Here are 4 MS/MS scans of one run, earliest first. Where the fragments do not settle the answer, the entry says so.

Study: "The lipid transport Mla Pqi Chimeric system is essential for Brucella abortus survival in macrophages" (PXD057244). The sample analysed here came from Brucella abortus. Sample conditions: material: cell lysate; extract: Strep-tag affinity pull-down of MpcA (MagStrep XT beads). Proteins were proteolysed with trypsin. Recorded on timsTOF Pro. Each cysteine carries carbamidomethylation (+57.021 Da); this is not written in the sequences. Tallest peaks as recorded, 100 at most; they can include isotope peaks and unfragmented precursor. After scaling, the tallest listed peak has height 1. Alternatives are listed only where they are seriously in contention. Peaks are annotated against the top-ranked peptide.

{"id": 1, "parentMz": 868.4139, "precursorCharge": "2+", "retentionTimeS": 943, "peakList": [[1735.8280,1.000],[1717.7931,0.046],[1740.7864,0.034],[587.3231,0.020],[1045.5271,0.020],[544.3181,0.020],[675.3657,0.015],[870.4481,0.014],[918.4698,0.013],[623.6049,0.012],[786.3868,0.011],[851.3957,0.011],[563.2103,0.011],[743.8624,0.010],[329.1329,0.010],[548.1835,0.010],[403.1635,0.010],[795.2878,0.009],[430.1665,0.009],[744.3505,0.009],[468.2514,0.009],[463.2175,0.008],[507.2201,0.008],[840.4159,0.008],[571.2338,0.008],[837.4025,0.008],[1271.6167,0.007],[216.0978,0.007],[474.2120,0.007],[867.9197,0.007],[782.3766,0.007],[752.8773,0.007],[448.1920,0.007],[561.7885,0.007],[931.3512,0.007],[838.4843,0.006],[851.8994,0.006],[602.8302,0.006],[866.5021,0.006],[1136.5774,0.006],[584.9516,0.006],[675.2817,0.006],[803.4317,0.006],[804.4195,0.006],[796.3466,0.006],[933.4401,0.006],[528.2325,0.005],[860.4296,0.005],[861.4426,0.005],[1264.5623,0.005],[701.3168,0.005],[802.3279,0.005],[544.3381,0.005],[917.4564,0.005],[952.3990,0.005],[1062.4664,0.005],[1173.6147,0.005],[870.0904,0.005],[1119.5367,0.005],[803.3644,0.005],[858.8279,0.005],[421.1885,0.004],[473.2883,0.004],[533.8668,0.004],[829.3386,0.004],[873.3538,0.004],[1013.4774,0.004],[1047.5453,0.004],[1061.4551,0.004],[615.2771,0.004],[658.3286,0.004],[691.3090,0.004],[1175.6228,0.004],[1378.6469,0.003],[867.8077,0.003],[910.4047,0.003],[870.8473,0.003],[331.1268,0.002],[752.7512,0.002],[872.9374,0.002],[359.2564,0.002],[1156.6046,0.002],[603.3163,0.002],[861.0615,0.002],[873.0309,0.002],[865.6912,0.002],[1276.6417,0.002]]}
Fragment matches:
mz,ion
473.2883,y4
544.3181,y5 +A
675.3657,y6 +M
803.4317,y7 +Q
917.4564,y8 +N
1045.5271,y9 +Q
1173.6147,y10 +K
587.3231,y10²⁺
448.1920,b4
563.2103,b5 +D
691.3090,b6 +K
1061.4551,b9 +QNQ
658.3286,y6-NH3
786.3868,y7-NH3
1156.6046,y10-NH3
1271.6167,y11-NH3
743.8624,y13-NH3²⁺
329.1329,b3-H2O
1735.8280,precursor
1062.4664,b9 isotope
Candidate: MTNTDKQNQMANAIR
Estimated probability: 90%

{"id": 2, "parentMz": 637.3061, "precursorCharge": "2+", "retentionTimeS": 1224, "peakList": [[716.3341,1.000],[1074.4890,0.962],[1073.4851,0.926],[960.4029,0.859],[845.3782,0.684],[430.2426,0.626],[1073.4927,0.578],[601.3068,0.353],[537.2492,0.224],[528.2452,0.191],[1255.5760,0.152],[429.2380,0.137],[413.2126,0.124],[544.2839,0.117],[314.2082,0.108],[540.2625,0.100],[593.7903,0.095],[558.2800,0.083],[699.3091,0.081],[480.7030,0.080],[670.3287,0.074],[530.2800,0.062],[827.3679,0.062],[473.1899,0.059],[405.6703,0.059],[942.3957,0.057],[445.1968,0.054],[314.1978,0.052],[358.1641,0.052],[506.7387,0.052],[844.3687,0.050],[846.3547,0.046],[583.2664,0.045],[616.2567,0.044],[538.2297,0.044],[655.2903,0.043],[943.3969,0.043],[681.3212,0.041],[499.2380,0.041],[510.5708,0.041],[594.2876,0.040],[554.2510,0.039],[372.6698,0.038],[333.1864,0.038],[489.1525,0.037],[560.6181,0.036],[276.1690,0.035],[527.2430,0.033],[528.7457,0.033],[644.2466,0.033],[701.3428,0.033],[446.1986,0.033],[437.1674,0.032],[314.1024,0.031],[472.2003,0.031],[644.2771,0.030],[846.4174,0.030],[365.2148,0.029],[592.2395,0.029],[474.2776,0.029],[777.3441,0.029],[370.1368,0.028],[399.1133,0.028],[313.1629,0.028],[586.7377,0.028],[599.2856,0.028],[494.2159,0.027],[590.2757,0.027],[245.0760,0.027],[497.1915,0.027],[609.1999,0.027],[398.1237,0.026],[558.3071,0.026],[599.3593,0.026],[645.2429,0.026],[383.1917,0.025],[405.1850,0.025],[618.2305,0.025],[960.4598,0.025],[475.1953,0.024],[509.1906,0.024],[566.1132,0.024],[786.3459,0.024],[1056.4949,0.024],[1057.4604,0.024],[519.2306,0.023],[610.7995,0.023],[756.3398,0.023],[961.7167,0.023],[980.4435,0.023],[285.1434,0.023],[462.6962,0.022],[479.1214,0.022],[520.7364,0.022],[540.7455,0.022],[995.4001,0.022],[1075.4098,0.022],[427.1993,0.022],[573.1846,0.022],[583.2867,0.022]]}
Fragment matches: no assignments
Candidate: unidentified

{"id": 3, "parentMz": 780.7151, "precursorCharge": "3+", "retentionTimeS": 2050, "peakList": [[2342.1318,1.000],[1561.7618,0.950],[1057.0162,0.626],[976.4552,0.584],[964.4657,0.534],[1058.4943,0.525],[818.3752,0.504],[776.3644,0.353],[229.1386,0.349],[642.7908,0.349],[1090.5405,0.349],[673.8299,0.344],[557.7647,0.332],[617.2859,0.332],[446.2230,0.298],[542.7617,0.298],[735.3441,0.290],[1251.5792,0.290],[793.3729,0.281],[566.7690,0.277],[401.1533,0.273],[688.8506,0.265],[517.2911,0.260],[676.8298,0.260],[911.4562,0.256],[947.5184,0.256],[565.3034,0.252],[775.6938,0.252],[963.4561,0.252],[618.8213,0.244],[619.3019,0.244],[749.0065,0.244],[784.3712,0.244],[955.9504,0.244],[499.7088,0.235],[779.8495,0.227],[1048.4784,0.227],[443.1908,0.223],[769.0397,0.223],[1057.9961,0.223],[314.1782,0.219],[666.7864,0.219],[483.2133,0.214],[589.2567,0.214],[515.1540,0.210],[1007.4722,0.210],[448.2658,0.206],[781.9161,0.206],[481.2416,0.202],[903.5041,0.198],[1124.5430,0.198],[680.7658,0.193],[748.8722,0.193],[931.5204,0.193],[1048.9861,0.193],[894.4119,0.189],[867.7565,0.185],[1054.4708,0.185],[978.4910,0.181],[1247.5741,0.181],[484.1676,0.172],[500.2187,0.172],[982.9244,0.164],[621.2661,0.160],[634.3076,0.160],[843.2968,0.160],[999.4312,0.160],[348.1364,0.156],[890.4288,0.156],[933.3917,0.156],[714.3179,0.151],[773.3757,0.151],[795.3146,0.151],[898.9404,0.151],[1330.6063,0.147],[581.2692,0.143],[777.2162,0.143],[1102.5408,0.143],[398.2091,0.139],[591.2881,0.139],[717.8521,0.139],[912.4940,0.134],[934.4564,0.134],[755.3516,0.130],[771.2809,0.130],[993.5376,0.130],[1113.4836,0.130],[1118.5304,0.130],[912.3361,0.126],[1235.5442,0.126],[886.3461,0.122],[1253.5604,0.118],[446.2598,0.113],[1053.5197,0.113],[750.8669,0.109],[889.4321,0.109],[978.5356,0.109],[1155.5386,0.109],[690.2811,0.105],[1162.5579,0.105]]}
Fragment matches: no assignments
Candidate: none found

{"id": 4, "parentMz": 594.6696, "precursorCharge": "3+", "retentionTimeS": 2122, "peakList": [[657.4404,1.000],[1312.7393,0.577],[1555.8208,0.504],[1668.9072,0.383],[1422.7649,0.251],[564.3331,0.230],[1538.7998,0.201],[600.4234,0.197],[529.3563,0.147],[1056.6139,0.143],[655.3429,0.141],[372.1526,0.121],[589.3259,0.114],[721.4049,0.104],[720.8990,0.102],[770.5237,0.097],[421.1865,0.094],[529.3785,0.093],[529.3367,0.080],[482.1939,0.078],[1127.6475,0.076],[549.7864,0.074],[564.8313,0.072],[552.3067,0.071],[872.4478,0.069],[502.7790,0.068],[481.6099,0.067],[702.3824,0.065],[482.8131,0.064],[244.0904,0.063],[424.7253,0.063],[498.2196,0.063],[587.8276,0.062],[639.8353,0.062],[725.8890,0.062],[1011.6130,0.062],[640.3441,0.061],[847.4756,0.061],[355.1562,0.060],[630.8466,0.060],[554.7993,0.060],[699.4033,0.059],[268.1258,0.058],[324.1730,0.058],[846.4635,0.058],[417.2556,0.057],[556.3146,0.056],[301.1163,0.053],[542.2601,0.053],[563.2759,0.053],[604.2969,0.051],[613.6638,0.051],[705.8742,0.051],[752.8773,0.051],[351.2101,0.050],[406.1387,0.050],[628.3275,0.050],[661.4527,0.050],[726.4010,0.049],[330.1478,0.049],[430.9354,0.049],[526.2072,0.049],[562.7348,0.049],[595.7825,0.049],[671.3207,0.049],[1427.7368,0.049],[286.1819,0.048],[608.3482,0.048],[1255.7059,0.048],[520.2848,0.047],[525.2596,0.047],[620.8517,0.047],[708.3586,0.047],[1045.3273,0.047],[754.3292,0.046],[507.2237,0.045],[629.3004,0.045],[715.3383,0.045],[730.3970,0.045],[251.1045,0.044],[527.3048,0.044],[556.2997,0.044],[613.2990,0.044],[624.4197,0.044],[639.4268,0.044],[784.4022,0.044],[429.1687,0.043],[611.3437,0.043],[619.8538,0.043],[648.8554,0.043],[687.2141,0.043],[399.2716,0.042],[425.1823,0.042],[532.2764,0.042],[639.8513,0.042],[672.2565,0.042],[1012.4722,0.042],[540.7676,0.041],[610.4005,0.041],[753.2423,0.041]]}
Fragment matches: no assignments
Candidate: none found